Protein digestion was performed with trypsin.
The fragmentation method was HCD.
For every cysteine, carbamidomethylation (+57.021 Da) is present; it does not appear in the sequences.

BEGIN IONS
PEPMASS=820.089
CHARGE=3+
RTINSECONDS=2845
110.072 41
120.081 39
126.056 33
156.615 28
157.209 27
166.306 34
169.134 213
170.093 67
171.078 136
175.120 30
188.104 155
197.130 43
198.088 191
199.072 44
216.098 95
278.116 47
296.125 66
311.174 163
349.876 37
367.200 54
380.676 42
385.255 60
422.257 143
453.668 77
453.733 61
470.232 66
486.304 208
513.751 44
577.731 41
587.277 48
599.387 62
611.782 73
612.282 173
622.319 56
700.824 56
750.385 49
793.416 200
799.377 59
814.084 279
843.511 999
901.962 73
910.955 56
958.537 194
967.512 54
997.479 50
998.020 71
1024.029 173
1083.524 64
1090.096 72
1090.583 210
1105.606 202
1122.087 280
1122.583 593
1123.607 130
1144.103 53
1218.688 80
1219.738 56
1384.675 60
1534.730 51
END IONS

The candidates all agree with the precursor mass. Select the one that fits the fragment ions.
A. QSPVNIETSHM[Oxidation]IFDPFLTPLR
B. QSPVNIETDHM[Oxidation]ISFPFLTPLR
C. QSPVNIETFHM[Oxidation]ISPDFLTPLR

Best fit: A
Matched b and y fragment ions: 12 for A, 9 for B and 9 for C.

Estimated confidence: 99%
Ion assignments:
110.072 immonium H
120.081 immonium F
169.134 internal-PV-CO
175.120 y1
188.104 a2
197.130 internal-PV
198.088 b2-H2O
199.072 b2-NH3
216.098 b2
296.125 b3-NH3
311.174 internal-PVN
385.255 y3
422.257 y7++
486.304 y4
599.387 y5
611.782 b11-H2O++
622.319 b6-NH3
750.385 b7-H2O
799.377 b14-H2O++
814.084 prec-H2O+++
843.511 y7
958.537 y8
1024.029 y17++
1105.606 y9
1122.087 y19++
1122.583 y19++ M+1
1218.688 y10